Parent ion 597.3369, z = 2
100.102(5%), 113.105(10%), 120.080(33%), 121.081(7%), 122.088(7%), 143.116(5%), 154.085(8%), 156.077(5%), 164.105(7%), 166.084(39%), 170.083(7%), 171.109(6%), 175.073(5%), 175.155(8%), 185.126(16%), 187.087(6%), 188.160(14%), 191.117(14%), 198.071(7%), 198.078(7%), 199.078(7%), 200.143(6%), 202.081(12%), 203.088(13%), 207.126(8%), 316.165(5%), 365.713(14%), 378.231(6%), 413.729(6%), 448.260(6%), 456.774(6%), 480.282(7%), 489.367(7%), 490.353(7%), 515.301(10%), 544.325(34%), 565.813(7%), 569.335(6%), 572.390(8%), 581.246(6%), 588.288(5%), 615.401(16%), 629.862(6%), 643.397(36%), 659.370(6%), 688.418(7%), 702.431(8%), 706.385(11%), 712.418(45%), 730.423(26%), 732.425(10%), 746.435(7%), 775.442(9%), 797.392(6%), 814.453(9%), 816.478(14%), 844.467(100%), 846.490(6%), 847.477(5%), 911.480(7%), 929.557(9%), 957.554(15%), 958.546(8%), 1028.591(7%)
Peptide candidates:
- (tmt)-ISGGVSNIAF [firm]
PTMs: a TMT 6/10/11-plex tag on the N-terminus
Formula: C51[13C]4H89N12[15N]O16
Matched intensity: 53%
Backbone bonds with an ion: 6 of 9
Measured neutral mass: 1192.659 Da
Stretches of unproven order: I1-G4
Fragment assignments: immonium F = 120.080, y1 = 166.084, int IA = 185.126, int SN = 202.081, b4 = 544.325, a5 = 615.401, b5 = 643.397, a6 = 702.431, b6-H2O = 712.418, b6 = 730.423, a7 = 816.478, b7 = 844.467, a8 = 929.557, b8 = 957.554, b9 = 1028.591

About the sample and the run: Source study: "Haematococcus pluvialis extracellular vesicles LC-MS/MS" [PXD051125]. The sample was digested using trypsin.